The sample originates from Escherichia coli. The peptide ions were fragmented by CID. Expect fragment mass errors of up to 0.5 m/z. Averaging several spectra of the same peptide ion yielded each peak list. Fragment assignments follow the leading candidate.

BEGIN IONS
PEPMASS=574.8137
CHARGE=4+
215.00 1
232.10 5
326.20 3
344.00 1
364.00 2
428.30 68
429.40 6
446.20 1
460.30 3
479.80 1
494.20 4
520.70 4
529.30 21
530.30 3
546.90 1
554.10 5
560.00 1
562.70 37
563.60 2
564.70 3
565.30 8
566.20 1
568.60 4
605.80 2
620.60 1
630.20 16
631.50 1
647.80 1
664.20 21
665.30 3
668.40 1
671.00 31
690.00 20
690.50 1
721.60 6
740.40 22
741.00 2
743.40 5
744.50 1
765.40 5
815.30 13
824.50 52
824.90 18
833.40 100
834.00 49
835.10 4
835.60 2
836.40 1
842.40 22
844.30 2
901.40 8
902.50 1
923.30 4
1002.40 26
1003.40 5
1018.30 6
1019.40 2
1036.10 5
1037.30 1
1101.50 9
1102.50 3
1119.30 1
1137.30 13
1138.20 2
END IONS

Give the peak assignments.
428.30	y4
834.00	b16 2+
562.70	b10 2+
671.00	y14 2+
1002.40	y10
842.40	y17 2+
529.30	y5
824.90	b16-H2O 2+
630.20	y6
1101.50	y11
901.40	y9
721.60	y15 2+
429.40	y4 isotope
1003.40	y10 isotope
743.40	y7
232.10	y2
326.20	b3
1102.50	y11 isotope
530.30	y5 isotope
902.50	y9 isotope
744.50	y7 isotope

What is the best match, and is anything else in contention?
1. E(-18.01)ITMRELTPAAVTGTLTTPVGR (99%)

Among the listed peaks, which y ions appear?
y2, y4, y5, y6, y7, y9, y10, y11, y14, y15 and y17.

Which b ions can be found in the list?
b3, b10 and b16.

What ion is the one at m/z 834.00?
Assignment for m/z 834.00: b16 2+, i.e. the first 16 residues (EITMRELTPAAVTGTL), charge 2+.